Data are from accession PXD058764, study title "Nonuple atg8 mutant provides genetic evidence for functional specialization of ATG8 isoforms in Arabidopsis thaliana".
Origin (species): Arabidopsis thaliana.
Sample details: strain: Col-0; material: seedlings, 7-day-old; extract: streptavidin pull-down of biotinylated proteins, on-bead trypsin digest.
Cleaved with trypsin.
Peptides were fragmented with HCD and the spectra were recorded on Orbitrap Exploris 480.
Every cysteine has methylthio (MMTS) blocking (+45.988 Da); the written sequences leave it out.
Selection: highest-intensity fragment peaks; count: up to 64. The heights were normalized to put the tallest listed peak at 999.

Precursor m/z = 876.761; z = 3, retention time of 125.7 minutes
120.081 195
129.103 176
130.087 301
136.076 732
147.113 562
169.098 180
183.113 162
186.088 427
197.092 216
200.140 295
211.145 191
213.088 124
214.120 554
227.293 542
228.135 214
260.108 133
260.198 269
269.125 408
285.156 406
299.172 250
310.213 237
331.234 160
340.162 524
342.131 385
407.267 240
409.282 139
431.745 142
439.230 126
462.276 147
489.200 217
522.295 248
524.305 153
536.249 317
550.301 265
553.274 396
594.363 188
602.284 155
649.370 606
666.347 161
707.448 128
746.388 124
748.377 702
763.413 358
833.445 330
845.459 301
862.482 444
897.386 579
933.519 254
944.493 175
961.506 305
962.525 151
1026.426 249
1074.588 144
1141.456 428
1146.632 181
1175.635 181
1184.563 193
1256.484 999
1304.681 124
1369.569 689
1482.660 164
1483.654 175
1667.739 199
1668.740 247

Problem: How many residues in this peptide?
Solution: Residues: 24.

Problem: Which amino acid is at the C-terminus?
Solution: K = lysine.

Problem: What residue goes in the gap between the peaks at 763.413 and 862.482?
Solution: Gap 99.069: valine (V), residue mass 99.068.

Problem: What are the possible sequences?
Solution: VNPGNAPLVVGQLLDDECPEDFIK
Est. probability: 0.99
Not ruled out: -

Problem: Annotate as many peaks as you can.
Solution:
m/z 1256.48: y10
m/z 1369.57: y11
m/z 897.39: y7
m/z 147.11: y1
m/z 214.12: b2
m/z 340.16: PGNA internal
m/z 862.48: b9
m/z 1141.46: y9
m/z 186.09: NA internal
m/z 269.13: NPG internal
m/z 285.16: VGQ internal
m/z 553.27: b6
m/z 342.13: PED internal
m/z 763.41: b8
m/z 536.25: b6-NH3
m/z 130.09: y1-NH3
m/z 845.46: b9-NH3
m/z 260.20: y2
m/z 550.30: PGNAPL internal
m/z 299.17: GQL internal
m/z 1026.43: y8
m/z 522.30: y4
m/z 1668.74: y14 iso1
m/z 407.27: y3
m/z 310.21: PLV internal
m/z 489.20: PEDF internal
m/z 197.09: b2-NH3
m/z 1667.74: y14
m/z 120.08: imm F
m/z 211.15: PL internal
m/z 594.36: PLVVGQ internal
m/z 1146.63: b12
m/z 169.10: AP internal
m/z 129.10: y1-H2O
m/z 1483.65: y12 iso1
m/z 1482.66: y12
m/z 602.28: PEDFI internal
m/z 409.28: PLVV internal
m/z 746.39: b8-NH3

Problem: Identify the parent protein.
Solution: Clathrin heavy chain 1 (CHC1, Q0WNJ6), residues 821 to 844; number of other genes with the same peptide: 3.